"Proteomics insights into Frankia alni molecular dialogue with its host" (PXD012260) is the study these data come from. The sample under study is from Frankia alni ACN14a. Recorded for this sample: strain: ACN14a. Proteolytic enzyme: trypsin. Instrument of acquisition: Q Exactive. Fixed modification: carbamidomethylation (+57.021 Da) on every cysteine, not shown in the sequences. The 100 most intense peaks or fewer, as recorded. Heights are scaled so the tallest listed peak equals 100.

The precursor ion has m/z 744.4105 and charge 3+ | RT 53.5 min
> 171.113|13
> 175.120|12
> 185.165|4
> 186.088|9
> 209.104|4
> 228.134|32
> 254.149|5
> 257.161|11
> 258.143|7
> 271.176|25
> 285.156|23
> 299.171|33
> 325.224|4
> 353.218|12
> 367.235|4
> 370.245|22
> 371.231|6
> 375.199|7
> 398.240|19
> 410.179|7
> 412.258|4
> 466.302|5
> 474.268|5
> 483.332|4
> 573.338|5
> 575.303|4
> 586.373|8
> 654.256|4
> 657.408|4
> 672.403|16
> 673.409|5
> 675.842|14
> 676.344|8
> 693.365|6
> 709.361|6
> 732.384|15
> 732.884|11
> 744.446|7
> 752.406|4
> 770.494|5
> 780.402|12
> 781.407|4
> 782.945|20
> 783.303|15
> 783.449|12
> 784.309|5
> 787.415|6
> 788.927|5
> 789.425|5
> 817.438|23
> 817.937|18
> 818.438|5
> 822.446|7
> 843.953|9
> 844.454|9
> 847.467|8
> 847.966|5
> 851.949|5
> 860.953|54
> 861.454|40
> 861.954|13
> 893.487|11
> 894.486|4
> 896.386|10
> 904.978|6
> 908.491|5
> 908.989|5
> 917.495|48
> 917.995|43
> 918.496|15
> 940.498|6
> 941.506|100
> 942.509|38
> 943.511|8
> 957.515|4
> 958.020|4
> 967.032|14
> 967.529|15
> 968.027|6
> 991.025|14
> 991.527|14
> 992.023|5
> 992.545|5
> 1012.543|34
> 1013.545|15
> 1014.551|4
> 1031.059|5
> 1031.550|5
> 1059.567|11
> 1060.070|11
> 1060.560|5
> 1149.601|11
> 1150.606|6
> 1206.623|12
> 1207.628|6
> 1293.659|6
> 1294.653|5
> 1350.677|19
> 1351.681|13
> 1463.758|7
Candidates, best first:
  LGGAVLSGLLGSGHAPGDVVVAER (99%)
PTMs: none
Theoretical neutral mass: 2230.2070 Da
Precursor mass error: +1.2 ppm
Share of listed intensity explained: 75%
Protein: Pyrroline-5-carboxylate reductase (proC, Q0RS26)
Measured neutral mass: 2230.210 Da
Marked peaks: 175.120: y1, 375.199: y3, 474.268: y4, 573.338: y5, 672.403: y6, 941.506: y9, 1012.543: y10, 1149.601: y11, 575.303: y11^2, 1206.623: y12, 1293.659: y13, 1350.677: y14, 675.842: y14^2, 1463.758: y15, 732.384: y15^2, 788.927: y16^2, 817.438: y17^2, 860.953: y18^2, 917.495: y19^2, 967.032: y20^2, 1031.059: y22^2, 1059.567: y23^2, 171.113: b2, 228.134: b3, 299.171: b4, 398.240: b5, 851.949: y18-H2O^2, 908.491: y19-H2O^2, 271.176: a4, 370.245: a5, 186.088: int. GGA, 209.104: int. HA, 258.143: int. LSG, 285.156: int. GGAV, 371.231: int. AVLS, 673.409: y6 M+1, 676.344: y14^2 M+1, 732.884: y15^2 M+1, 789.425: y16^2 M+1, 817.937: y17^2 M+1, 818.438: y17^2 M+2, 861.454: y18^2 M+1, 861.954: y18^2 M+2, 908.989: y19-H2O^2 M+1, 917.995: y19^2 M+1, 918.496: y19^2 M+2, 942.509: y9 M+1, 943.511: y9 M+2, 967.529: y20^2 M+1, 968.027: y20^2 M+2, 1013.545: y10 M+1, 1014.551: y10 M+2, 1060.070: y23^2 M+1, 1150.606: y11 M+1, 1207.628: y12 M+1, 1294.653: y13 M+1, 1351.681: y14 M+1